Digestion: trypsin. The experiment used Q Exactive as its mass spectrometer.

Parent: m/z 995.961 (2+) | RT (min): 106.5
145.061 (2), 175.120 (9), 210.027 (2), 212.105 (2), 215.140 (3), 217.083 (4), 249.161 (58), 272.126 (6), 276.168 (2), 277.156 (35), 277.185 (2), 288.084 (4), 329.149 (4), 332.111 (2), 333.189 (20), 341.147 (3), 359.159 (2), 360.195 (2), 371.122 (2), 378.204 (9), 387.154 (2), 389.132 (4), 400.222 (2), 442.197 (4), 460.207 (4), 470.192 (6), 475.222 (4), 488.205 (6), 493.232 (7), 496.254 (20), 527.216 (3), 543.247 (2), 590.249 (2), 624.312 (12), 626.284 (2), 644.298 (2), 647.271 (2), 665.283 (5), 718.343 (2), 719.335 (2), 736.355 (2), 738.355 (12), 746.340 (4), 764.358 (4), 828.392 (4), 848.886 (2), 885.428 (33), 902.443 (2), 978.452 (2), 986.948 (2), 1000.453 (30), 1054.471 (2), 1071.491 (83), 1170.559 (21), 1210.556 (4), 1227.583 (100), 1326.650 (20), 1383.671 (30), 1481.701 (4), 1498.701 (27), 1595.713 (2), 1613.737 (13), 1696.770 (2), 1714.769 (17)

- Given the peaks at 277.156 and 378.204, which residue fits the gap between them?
  A difference of 101.048 is observed; it matches threonine (T), residue mass 101.048.

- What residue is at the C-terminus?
  It is arginine (R).

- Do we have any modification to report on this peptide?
  Yes, list deamidation on N5.

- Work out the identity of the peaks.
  {"1227.58": "y11", "1071.49": "y9", "249.16": "a2", "277.16": "b2", "885.43": "y7", "1000.45": "y8", "1383.67": "y13", "1498.70": "y14", "1170.56": "y10", "1326.65": "y12", "496.25": "y4", "333.19": "y3", "1714.77": "y16", "1613.74": "y15", "624.31": "y5", "738.36": "y6", "378.20": "b3", "175.12": "y1", "493.23": "b4", "272.13": "internal-N[+0.9840]GV", "665.28": "b6", "217.08": "internal-TD", "1210.56": "y11-NH3", "389.13": "internal-TDN[+0.9840]G", "746.34": "b7-H2O", "475.22": "b4-H2O", "329.15": "internal-N[+0.9840]GVG", "288.08": "internal-DN[+0.9840]G", "215.14": "internal-LT", "276.17": "y2", "647.27": "b6-H2O", "1696.77": "y16-H2O", "590.25": "b5-H2O", "332.11": "internal-TDN[+0.9840]", "1595.71": "y15-H2O", "1054.47": "y9-NH3", "848.89": "y16-H2O^2+", "387.15": "internal-DN[+0.9840]GV", "360.20": "b3-H2O"}

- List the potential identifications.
  YLTDN[+0.9840]GVGVADFNQYGTR (confidence 99%)

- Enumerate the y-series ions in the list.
  y1, y2, y3, y4, y5, y6, y7, y8, y9, y10, y11, y12, y13, y14, y15 and y16.